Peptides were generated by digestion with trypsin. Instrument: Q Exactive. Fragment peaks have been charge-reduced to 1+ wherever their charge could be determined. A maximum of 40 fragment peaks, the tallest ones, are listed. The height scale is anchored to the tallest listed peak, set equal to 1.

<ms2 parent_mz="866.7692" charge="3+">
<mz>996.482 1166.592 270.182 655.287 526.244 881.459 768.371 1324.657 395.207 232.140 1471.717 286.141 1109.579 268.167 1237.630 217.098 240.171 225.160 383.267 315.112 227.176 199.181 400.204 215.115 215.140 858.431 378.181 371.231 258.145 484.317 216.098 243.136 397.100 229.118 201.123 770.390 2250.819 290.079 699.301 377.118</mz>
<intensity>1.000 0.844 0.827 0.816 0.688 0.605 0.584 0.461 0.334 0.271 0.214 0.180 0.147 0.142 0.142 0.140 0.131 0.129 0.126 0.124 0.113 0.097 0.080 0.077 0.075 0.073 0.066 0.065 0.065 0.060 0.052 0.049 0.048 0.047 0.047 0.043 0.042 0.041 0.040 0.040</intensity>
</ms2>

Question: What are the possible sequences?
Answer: GVILTSEC[Carbamidomethyl]PGIFSAGLDLLEMYGR [0.99]

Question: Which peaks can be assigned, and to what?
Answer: 199.181 [internal IL-CO]; 201.123 [internal LD-CO]; 215.115 [y2-NH3]; 215.140 [internal LT]; 216.098 [internal SAG]; 227.176 [internal IL]; 229.118 [internal LD]; 232.140 [y2]; 243.136 [internal LE]; 268.167 [internal PGI]; 270.182 [b3]; 286.141 [internal GLD]; 290.079 [internal EC[Carbamidomethyl]]; 315.112 [internal C[Carbamidomethyl]PG]; 378.181 [y3-NH3]; 383.267 [b4]; 395.207 [y3]; 484.317 [b5]; 526.244 [y4]; 655.287 [y5]; 768.371 [y6]; 881.459 [y7]; 996.482 [y8]; 1109.579 [y9]; 1166.592 [y10]; 1237.630 [y11]; 1324.657 [y12]; 1471.717 [y13]

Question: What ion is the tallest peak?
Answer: m/z 996.482 is assigned as y8, that is, the last 8 residues (DLLEMYGR), charge 1+.